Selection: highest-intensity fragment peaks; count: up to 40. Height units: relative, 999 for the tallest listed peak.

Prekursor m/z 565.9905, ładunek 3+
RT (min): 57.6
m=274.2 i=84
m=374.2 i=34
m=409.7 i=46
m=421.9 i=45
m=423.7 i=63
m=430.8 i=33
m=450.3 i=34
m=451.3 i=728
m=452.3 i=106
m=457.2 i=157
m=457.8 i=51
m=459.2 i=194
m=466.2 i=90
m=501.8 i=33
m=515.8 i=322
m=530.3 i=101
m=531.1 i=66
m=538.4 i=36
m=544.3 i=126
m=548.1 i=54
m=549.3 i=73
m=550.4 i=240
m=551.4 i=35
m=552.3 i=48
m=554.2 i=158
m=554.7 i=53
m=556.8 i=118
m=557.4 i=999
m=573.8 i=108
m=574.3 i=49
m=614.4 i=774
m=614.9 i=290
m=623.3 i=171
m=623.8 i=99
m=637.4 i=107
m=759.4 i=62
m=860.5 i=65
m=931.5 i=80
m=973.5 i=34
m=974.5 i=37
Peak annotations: 451.3 [y1], 550.4 [y2], 637.4 [y3], 614.9 [y9++], 759.4 [b4], 860.5 [b5], 430.8 [b5++], 931.5 [b6], 466.2 [b6++], 530.3 [b7++], 573.8 [b8++], 623.3 [b9++], 409.7 [y5-H2O++], 421.9 [b5-H2O++], 457.2 [b6-H2O++], 614.4 [b9-H2O++], 452.3 [y1 isotope], 551.4 [y2 isotope]
Match: [TMTpro]-YAGYTAQSVK[TMTpro] (near certain)
Monoisotopic mass: 1694.9489 Da | Mass error: +0.5 ppm | Backbone bonds with an ion: 7 of 9 | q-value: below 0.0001 | Protein match: Calcium-binding protein (KY5_3621c, A0A291QAC4)

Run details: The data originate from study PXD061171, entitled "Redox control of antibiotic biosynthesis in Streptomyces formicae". The sample is from Streptomyces formicae. Experimental condition: material: whole-cell biomass; medium: SFM agar; time: 5 days growth. Proteins were proteolysed with trypsin. The fragmentation method was CID, and the measurements were made on Orbitrap Eclipse. Fragment tolerance: 0.5 m/z.